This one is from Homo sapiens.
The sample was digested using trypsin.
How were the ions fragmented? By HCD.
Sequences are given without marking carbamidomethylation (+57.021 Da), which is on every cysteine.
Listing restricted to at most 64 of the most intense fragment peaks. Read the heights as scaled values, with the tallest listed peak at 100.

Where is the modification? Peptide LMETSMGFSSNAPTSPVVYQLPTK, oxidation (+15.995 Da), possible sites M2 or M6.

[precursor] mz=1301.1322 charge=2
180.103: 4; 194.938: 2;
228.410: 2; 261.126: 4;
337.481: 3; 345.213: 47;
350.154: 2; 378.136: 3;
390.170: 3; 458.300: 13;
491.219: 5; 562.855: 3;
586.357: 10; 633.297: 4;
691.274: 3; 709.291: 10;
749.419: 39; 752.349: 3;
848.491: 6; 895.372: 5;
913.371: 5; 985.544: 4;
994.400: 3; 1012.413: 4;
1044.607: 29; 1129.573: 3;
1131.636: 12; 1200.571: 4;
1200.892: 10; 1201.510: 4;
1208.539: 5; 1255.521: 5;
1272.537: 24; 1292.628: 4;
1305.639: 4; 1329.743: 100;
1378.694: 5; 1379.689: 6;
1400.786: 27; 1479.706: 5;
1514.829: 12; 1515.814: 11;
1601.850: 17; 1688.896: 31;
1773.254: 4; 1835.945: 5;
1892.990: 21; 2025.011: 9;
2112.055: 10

Looking at b2 at 261.126, b3 at 390.170 and b4 at 491.219, the match is with M2, not with M6. Assigned site M2: LM[Oxidation]ETSMGFSSNAPTSPVVYQLPTK.

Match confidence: firm
Peaks accounted for:
261.126,b2
345.213,y3
378.136,internal M[Oxidation]ET
390.170,b3
458.300,y4
491.219,b4
586.357,y5
691.274,b6-18
709.291,b6
749.419,y6
848.491,y7
895.372,b8-18
913.371,b8
1044.607,y9
1131.636,y10
1201.510,b11
1255.521,b12-17
1272.537,b12
1292.628,precursor-17(2+)
1329.743,y12
1400.786,y13
1514.829,y14
1601.850,y15
1688.896,y16
1835.945,y17
1892.990,y18